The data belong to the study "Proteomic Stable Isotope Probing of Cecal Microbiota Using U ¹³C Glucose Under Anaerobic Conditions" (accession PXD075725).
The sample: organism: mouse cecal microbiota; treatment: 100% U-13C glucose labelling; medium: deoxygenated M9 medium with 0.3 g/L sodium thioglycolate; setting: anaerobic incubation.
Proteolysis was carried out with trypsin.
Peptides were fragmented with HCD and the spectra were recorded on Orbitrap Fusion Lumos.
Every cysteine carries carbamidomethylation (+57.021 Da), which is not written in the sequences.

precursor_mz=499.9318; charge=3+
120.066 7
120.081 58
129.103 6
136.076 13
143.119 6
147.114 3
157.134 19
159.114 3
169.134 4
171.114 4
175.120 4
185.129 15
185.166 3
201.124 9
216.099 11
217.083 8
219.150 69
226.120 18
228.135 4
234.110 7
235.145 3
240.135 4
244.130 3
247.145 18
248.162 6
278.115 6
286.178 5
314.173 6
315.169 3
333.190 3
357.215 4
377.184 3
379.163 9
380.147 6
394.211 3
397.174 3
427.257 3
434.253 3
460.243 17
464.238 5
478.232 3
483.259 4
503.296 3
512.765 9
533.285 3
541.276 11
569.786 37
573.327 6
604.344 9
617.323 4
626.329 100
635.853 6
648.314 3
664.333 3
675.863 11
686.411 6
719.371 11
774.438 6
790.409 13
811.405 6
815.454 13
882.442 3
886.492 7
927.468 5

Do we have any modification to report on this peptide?
No, none.

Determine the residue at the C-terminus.
That is arginine (R).

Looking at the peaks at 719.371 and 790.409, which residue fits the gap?
The step is 71.038; alanine (A) has residue mass 71.037 and matches it.

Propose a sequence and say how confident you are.
#1 FVLGGPHADTGLTGR (confident)

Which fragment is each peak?
imm(F) at 120.08 | LG-CO internal at 143.12 | LG internal at 171.11 | y1+ at 175.12 | DT internal at 217.08 | a2+ at 219.15 | LGG internal at 228.14 | b2+ at 247.15 | y3+ at 333.19 | y9++ at 464.24 | y5+ at 503.30 | y10++ at 512.77 | y11++ at 541.28 | y12++ at 569.79 | y6+ at 604.34 | y13-H2O++ at 617.32 | y13++ at 626.33 | y14++ at 675.86 | y7+ at 719.37 | y8+ at 790.41 | y9+ at 927.47

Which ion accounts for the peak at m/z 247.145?
Peak at m/z 247.145, assigned b2+: the first 2 residues (FV), charge 1+.

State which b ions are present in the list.
b2.

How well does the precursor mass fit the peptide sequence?
Against the calculated m/z of 499.9318, the error is 0.0 ppm.